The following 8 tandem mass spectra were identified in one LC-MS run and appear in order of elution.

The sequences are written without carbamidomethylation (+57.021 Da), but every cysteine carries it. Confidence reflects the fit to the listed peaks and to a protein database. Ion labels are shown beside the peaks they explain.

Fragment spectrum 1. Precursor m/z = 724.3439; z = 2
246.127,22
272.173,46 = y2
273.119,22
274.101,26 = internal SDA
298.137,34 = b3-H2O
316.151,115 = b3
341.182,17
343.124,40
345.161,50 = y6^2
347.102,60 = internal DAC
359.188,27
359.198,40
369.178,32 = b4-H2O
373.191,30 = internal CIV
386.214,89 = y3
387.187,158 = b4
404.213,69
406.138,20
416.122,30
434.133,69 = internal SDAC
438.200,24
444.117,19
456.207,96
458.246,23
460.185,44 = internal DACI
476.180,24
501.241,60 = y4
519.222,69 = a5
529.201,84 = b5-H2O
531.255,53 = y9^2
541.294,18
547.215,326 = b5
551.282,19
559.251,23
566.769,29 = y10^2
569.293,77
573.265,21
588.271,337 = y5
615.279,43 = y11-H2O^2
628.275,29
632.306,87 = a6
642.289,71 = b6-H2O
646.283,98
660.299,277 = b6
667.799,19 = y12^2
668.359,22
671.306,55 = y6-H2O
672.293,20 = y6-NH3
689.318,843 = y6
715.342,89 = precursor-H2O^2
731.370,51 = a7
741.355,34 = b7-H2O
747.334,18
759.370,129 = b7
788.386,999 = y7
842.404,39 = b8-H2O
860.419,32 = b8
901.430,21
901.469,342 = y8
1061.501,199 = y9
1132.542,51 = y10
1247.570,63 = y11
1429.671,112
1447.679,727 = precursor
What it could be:
  LSDACIVTSDNPR | 99%
Modifications: only the fixed ones
Chemical formula: C58H98N18O23S
Calculated mass: 1446.6773 Da
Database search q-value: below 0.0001
Protein match: UDP-N-acetylmuramoyl-L-alanyl-D-glutamate--2,6-diaminopimelate ligase (murE, B2UPL3)

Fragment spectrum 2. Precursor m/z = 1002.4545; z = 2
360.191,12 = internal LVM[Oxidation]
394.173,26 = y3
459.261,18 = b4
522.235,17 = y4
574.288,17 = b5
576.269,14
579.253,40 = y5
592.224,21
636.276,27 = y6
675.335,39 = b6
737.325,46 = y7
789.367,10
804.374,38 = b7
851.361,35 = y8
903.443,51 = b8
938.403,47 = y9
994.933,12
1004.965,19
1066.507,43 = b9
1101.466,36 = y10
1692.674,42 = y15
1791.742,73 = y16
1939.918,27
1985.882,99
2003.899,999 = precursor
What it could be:
  VLVM[Oxidation]DTEVYSNTGGQCSK | 99%
Modifications: oxidation on M4
Chemical formula: C82H134N22O32S2
Calculated mass: 2002.8976 Da
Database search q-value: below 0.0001
Protein match: Pyruvate flavodoxin/ferredoxin oxidoreductase domain protein (Amuc_0799, B2UQ98)

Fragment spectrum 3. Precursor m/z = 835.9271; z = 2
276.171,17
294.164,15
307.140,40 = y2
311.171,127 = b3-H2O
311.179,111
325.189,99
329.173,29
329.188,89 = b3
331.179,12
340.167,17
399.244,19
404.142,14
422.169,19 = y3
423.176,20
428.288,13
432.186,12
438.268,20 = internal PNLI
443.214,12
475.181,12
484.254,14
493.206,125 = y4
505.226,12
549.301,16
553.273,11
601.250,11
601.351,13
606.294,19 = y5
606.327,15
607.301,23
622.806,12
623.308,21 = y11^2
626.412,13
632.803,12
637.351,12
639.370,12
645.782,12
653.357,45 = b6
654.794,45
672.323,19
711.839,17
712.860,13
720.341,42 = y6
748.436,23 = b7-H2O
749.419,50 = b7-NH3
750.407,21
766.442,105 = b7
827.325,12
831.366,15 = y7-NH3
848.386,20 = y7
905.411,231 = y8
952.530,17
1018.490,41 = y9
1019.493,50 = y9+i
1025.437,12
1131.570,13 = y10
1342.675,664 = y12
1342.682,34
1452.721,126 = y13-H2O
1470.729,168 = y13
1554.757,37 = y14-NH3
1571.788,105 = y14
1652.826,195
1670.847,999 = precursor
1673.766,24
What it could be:
  VTQPNLIGQNIADCK | 99%
Modifications: only the fixed ones
Chemical formula: C70H119N21O24S
Calculated mass: 1669.8458 Da
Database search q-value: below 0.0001
Protein match: YidE/YbjL duplication (Amuc_0856, B2UQF4)

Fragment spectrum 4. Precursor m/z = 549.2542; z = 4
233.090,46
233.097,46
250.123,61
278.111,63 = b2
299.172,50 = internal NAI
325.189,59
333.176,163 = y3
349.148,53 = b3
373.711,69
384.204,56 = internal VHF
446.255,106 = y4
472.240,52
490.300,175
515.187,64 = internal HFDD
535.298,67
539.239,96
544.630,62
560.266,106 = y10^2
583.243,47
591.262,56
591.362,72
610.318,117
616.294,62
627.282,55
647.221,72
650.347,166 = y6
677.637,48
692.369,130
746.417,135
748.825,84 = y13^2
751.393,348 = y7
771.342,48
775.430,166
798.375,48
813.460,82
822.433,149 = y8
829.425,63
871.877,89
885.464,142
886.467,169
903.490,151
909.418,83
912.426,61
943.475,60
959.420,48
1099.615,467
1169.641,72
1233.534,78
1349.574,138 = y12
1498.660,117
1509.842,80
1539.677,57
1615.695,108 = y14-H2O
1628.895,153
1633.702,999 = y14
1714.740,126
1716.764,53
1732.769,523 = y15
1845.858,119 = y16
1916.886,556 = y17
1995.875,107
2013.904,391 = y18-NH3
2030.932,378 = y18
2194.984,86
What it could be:
  YNAIVHFDDCHATGFLGEK | 99%
Modifications: only the fixed ones
Chemical formula: C98H140N26O30S
Calculated mass: 2192.9949 Da
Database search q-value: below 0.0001
Protein match: 2-amino-3-ketobutyrate coenzyme A ligase (kbl, B2ULD3)

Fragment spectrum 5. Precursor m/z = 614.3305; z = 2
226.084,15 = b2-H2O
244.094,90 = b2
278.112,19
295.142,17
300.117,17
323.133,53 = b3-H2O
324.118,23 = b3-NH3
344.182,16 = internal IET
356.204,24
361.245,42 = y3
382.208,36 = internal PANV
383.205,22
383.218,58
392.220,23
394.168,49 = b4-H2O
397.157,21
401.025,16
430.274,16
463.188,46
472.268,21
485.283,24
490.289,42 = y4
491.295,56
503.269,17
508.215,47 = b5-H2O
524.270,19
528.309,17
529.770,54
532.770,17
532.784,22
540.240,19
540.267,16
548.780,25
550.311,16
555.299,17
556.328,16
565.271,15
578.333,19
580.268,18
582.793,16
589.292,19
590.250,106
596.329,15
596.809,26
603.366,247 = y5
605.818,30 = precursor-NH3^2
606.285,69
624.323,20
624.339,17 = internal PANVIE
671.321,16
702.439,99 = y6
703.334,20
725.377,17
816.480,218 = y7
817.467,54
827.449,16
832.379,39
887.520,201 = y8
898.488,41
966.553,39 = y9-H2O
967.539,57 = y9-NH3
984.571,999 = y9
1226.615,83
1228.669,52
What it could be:
  ENPANVIETLK | 99%
Modifications: none
Chemical formula: C53H90N14O19
Calculated mass: 1226.6507 Da
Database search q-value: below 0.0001
Protein match: Sel1 domain protein repeat-containing protein (Amuc_2163, B2UPU2)

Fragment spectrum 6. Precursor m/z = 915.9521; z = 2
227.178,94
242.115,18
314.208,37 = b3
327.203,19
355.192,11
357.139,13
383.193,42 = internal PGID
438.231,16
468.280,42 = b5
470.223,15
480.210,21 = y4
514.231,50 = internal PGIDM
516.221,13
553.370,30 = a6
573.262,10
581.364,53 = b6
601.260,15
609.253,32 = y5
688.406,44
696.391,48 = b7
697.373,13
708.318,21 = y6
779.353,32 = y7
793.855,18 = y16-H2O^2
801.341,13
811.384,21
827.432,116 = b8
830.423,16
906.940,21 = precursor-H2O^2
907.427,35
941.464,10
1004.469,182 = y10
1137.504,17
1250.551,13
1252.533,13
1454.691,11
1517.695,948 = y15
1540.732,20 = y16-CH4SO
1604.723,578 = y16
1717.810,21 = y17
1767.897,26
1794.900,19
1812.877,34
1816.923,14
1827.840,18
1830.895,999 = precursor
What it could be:
  IISPGIDMPGAAVEM[Oxidation]EGK | 99%
Modifications: oxidation on M15
Chemical formula: C78H131N19O27S2
Calculated mass: 1829.8903 Da
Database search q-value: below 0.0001
Protein match: N-acetylglucosamine-6-phosphate deacetylase (Amuc_0948, B2UQP5)

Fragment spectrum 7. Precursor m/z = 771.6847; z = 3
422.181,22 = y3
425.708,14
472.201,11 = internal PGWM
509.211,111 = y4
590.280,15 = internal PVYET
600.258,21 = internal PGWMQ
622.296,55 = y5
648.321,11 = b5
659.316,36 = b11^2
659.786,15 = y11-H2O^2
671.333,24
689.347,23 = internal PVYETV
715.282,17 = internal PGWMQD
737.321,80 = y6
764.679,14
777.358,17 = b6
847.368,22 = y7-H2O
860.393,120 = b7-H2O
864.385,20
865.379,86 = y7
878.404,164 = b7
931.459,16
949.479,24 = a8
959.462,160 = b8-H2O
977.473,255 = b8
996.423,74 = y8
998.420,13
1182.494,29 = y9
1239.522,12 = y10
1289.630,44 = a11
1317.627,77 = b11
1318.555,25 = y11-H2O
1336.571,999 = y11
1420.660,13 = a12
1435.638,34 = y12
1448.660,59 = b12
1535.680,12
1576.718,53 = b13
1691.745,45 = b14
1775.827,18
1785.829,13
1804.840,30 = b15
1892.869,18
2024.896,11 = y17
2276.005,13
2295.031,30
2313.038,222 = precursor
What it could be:
  CKPVYETVPGWMQDISSCR | 99%
Modifications: only the fixed ones
Chemical formula: C99H153N27O31S3
Calculated mass: 2312.0388 Da
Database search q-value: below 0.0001
Protein match: Adenylosuccinate synthetase (purA, B2UPQ6)

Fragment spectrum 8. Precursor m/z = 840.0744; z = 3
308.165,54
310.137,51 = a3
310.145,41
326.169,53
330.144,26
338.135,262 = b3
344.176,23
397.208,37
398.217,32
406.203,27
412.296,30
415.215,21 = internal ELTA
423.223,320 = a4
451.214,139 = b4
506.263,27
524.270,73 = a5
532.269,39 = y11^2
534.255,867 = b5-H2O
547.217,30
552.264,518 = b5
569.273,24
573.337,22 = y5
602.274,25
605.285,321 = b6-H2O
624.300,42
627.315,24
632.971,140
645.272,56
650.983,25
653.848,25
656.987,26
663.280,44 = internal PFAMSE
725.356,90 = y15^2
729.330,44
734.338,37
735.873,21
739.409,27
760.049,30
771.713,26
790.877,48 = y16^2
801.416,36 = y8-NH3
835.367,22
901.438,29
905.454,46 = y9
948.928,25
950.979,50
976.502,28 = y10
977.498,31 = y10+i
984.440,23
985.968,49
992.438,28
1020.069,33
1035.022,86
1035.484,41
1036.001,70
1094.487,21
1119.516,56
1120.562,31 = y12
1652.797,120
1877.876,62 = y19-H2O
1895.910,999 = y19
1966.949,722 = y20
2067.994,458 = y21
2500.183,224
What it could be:
  [Gln->pyro-Glu]-QPELTAPFAMSEIGSASGTSSNKPK | 90%
Modifications: cyclisation to pyroglutamate on the N-terminus
Chemical formula: C108H172N28O39S
Calculated mass: 2517.2057 Da
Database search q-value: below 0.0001
Protein match: Polysaccharide export protein (Amuc_2077, B2UPB5)

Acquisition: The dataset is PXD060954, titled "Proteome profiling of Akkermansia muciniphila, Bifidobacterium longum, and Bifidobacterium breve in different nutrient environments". The sample under study is from Akkermansia muciniphila ATCC BAA-835. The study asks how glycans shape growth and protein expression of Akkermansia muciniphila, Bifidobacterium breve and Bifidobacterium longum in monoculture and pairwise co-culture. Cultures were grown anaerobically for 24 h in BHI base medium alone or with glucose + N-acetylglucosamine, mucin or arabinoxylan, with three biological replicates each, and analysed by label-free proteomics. Conditions of this sample: strain: ATCC BAA-835; treatment: monoculture; medium: BHI base medium; material: cell pellet; time: 24 h. Enzyme used for proteolysis: trypsin. The data come from timsTOF Pro.